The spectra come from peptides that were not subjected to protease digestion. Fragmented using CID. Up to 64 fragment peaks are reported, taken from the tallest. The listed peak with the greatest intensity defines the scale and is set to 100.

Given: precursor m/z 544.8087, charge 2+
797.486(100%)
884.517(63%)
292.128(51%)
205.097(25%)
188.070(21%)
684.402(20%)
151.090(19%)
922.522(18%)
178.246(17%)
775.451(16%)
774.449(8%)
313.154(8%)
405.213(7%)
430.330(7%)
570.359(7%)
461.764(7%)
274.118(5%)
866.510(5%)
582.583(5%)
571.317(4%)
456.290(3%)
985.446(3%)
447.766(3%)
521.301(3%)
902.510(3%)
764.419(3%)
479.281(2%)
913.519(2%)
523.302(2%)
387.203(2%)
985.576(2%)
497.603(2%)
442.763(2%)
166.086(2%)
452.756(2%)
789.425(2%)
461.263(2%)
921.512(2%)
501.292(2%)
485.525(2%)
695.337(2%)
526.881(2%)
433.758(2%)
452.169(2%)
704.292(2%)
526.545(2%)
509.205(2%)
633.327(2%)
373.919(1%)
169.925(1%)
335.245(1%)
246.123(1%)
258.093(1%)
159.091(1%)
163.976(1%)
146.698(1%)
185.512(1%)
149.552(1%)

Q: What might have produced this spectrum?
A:
1. VSIRDILSW [confident, 99%]

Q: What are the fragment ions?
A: 205.097 -> y1; 292.128 -> y2; 405.213 -> y3; 633.327 -> y5; 789.425 -> y6; 902.510 -> y7; 456.290 -> b4; 571.317 -> b5; 684.402 -> b6; 797.486 -> b7; 884.517 -> b8; 442.763 -> b8²⁺; 274.118 -> y2-H2O; 387.203 -> y3-H2O; 866.510 -> b8-H2O; 433.758 -> b8-H2O²⁺; 159.091 -> imm. W

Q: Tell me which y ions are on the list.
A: y1, y2, y3, y5, y6 and y7.

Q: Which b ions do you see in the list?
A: b4, b5, b6, b7 and b8.

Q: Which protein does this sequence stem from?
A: Midasin (MDN1, Q9NU22), residues 1600 to 1608.